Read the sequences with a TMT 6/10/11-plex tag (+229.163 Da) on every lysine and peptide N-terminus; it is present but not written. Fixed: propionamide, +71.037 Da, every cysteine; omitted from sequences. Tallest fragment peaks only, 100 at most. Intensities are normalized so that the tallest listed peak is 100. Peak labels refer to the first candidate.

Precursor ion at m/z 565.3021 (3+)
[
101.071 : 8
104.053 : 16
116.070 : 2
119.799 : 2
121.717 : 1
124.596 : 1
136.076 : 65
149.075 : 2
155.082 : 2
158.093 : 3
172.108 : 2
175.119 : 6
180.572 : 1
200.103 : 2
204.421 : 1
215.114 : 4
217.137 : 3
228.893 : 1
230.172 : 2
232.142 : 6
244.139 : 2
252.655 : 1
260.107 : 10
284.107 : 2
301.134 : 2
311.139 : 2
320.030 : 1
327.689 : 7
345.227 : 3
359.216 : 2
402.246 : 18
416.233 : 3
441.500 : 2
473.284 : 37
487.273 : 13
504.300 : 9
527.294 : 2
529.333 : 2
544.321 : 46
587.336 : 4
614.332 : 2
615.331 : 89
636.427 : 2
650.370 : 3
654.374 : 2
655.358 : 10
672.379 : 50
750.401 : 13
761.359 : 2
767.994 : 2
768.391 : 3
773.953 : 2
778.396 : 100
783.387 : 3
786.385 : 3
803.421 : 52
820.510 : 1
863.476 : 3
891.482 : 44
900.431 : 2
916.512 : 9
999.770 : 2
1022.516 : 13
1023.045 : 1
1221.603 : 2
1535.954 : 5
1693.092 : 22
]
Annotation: 175.119 is y1 +R, 232.142 is y2 +G, 345.227 is y3 +L, 402.246 is y4 +G, 473.284 is y5 +A, 544.321 is y6 +A, 672.379 is y7 +Q, 803.421 is y8 +M, 916.512 is y9 +L, 359.216 is b1 +E, 416.233 is b2 +G, 487.273 is b3 +A, 615.331 is b4 +Q, 778.396 is b5 +Y, 891.482 is b6 +L, 1022.516 is b7 +M, 1221.603 is b9 +QA, 158.093 is y1-NH3, 215.114 is y2-NH3, 527.294 is y6-NH3, 655.358 is y7-NH3, 786.385 is y8-NH3, 761.359 is b5-NH3, 587.336 is a4, 750.401 is a5, 172.108 is int(AQ-CO), 200.103 is int(AQ), 260.107 is int(MQ), 101.071 is immonium Q, 104.053 is immonium M, 136.076 is immonium Y, 230.172 is cleaved tag
Match: EGAQYLMQAAGLGR
Confidence: 0.99
Other candidates: none
Modifications: only the fixed ones
Explained intensity: 87%
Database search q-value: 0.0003
From protein: Solute carrier family 12 member 2 (Slc12a2, P55012)
Residues: 858-871
Neutral mass: 1692.884 Da
Residues the ladder does not order: none

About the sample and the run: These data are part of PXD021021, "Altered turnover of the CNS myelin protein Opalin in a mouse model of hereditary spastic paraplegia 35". The sample analysed here came from Mus musculus. Recorded for this sample: material: brain myelin; mixed conditions: wild type and FA2H knockout at 6, 13 and 17 months. Proteins were subjected to digestion with trypsin. Measured on LTQ Orbitrap Velos. Processing: isotope clusters collapsed and converted to charge 1; other peaks left as measured.